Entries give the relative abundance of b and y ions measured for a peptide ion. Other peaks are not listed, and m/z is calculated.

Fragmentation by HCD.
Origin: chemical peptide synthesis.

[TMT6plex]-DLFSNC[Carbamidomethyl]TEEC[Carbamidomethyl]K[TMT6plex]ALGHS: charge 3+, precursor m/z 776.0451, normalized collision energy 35
106.050 1 y1
243.109 90 y2
300.130 69 y3
345.197 86 b1
413.214 19 y4
458.281 83 b2
484.251 22 y5
501.274 11 y7++
565.795 9 y8++
605.350 100 b3
630.316 5 y9++
680.840 3 y10++
692.382 59 b4
806.425 59 b5
841.509 12 y6
921.942 73 b11++
934.927 9 y14++
957.461 80 b12++
966.455 26 b6
1001.540 16 y7
1014.003 44 b13++
1042.513 53 b14++
1067.503 12 b7
1130.583 12 y8
1196.546 12 b8
1259.625 9 y9
1325.588 11 b9
1360.673 3 y10
1485.619 4 b10

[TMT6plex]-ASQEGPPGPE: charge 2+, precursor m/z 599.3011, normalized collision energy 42
148.060 3 y1
245.113 100 y2
301.207 27 b1
302.135 18 y3
388.239 30 b2
399.187 23 y4
496.240 21 y5
516.298 49 b3
645.341 40 b4
702.362 92 b5
799.415 10 b6
896.468 2 b7
953.489 4 b8

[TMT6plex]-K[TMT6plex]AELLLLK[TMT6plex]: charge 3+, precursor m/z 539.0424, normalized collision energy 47
294.218 12 b1++
329.736 12 b2++
376.276 38 y1
394.258 100 b3++
450.800 36 b4++
489.360 24 y2
507.342 22 b5++
563.884 4 b6++
587.428 5 b1
602.444 11 y3
658.465 2 b2
715.528 5 y4
787.508 11 b3
900.592 8 b4
957.655 1 y6
1013.676 5 b5
1028.692 2 y7
1126.760 2 b6

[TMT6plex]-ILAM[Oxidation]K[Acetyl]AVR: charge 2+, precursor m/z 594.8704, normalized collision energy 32
175.119 98 y1
258.169 11 y4++
274.187 6 y2
343.254 100 b1
345.224 7 y3
422.762 13 b5++
456.338 30 b2
458.280 4 b6++
515.330 12 y4
527.375 25 b3
674.411 5 b4
733.403 6 y6
844.516 6 b5
846.487 15 y7
915.553 5 b6

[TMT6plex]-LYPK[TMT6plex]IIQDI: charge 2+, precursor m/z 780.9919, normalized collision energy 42
132.102 3 y1
247.129 2 y2
343.254 100 b1
375.187 2 y3
480.818 47 b4++
506.318 64 b2
537.360 38 b5++
593.902 14 b6++
603.370 2 b3
657.931 6 b7++
715.445 16 b8++
958.613 3 y6
960.628 4 b4
1055.666 18 y7
1073.712 2 b5
1218.729 7 y8

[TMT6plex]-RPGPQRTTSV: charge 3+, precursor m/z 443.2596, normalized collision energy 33
118.086 100 y1
193.639 43 b1++
205.118 100 y2
270.676 30 b3++
383.232 35 b5++
386.271 8 b1
394.717 27 y7++
471.754 24 y9++
563.315 27 y5
691.373 24 y6
788.426 38 y7
845.448 14 y8
942.500 30 y9

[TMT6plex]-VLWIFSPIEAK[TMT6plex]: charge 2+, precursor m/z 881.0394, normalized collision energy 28
329.239 81 b1
376.276 26 y1
442.323 95 b2
447.313 44 y2
576.355 23 y3
628.402 94 b3
689.440 3 y4
741.486 100 b4
786.492 94 y5
873.524 73 y6
888.555 56 b5
975.586 55 b6
1020.593 83 y7
1133.677 37 y8
1185.723 5 b8
1314.766 10 b9
1319.756 30 y9
1385.803 5 b10
1432.840 23 y10